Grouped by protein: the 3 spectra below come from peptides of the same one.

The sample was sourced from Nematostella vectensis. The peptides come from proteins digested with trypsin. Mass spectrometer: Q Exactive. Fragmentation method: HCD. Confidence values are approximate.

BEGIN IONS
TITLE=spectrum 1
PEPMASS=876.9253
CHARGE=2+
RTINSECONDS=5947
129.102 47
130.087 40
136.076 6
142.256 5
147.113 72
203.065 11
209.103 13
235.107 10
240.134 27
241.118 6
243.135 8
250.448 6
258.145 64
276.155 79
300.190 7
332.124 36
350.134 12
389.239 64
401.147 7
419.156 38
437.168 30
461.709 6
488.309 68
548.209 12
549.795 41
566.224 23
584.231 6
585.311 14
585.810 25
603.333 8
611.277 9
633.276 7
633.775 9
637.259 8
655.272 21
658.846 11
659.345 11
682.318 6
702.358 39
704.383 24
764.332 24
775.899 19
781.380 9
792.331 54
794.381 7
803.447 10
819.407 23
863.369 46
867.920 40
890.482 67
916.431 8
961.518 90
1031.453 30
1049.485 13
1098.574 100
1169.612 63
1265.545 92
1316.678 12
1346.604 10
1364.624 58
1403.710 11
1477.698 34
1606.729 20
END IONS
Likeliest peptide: DSFSFAHASVTDVLEK
Match confidence: 99%
Ions assigned: 1098.574 = y10; 1265.545 = b12; 961.518 = y9; 276.155 = y2; 147.113 = y1; 488.309 = y4; 890.482 = y8; 389.239 = y3; 258.145 = y2-H2O; 1169.612 = y11; 1364.624 = b13; 792.331 = b7; 129.102 = y1-H2O; 863.369 = b8; 549.795 = y10^2+; 867.920 = precursor-H2O^2+; 130.087 = y1-NH3; 702.358 = y13^2+; 419.156 = b4-H2O; 332.124 = b3-H2O; 1477.698 = b14; 1031.453 = b10-H2O; 437.168 = b4; 764.332 = a7; 704.383 = y6; 566.224 = b5-H2O; 819.407 = y15^2+; 655.272 = b6; 1606.729 = b15; 775.899 = y14^2+; 585.311 = y11^2+; 209.103 = internal-AH; 350.134 = b3; 1316.678 = y12; 659.345 = y12^2+ isotope; 203.065 = b2; 658.846 = y12^2+; 1403.710 = y13; 1346.604 = b13-H2O; 235.107 = internal-SF; 803.447 = y7; 633.775 = b12^2+ isotope; 603.333 = y5; 637.259 = b6-H2O; 243.135 = internal-LE; 633.276 = b12^2+; 584.231 = b5

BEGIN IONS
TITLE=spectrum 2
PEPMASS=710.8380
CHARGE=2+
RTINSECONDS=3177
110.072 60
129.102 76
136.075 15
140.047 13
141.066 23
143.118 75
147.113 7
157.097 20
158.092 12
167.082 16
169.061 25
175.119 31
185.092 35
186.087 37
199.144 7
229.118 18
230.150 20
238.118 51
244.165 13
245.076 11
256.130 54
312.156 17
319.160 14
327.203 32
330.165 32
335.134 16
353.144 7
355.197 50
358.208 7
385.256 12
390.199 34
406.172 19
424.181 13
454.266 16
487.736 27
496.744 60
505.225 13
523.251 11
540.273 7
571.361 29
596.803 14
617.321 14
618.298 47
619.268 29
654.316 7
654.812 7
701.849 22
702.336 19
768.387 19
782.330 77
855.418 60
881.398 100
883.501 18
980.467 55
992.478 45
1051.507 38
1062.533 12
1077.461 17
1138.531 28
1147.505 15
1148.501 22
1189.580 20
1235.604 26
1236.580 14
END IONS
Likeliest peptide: ANPSAVVYNDAGDK
Match confidence: 99%
Ions assigned: 881.398 = y8; 782.330 = y7; 129.102 = y1-H2O; 980.467 = y9; 256.130 = internal-PSA; 238.118 = internal-PSA-H2O; 355.197 = internal-PSAV; 618.298 = y12^2+; 1051.507 = y10; 186.087 = b2; 390.199 = y4; 619.268 = y6; 1138.531 = y11; 1235.604 = y12; 169.061 = b2-NH3; 454.266 = internal-PSAVV; 136.075 = Imm-Y; 319.160 = y3; 505.225 = y5; 424.181 = b5-NH3; 158.092 = a2; 523.251 = b6-NH3; 147.113 = y1; 353.144 = b4-NH3; 540.273 = b6

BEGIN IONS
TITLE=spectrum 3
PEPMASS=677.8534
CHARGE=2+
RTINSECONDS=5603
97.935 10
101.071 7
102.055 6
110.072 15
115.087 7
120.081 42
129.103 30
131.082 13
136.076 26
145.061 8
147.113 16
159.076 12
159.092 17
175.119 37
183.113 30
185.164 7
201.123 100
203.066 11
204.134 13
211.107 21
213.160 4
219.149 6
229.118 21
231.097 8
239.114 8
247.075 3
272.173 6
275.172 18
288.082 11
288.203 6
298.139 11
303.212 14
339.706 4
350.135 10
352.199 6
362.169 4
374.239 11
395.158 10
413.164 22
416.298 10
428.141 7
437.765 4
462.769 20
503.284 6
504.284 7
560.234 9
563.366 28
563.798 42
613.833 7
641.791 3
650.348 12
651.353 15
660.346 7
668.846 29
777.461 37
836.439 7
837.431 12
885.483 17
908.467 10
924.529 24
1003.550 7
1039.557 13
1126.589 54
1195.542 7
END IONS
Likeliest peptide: EVSDFVDFIKR
Match confidence: 99%
Ions assigned: 201.123 = a2; 1126.589 = y9; 120.081 = Imm-F; 563.798 = y9^2+; 777.461 = y6; 175.119 = y1; 668.846 = precursor-H2O^2+; 563.366 = y4; 924.529 = y7; 413.164 = b4-H2O; 229.118 = b2; 211.107 = b2-H2O; 462.769 = y7^2+; 303.212 = y2; 1039.557 = y8; 298.139 = b3-H2O; 203.066 = internal-SD; 350.135 = internal-SDF; 416.298 = y3; 560.234 = b5-H2O; 504.284 = internal-DFIK; 102.055 = a1; 362.169 = internal-DFV

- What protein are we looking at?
  Protein disulfide-isomerase (NEMVEDRAFT_v1g218982, A7SXD7).

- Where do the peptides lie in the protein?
  DSFSFAHASVTDVLEK (174-189), ANPSAVVYNDAGDK (309-322), EVSDFVDFIKR (457-467).

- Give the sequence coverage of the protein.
  The coverage comes to 41 of 487 residues, or 8%.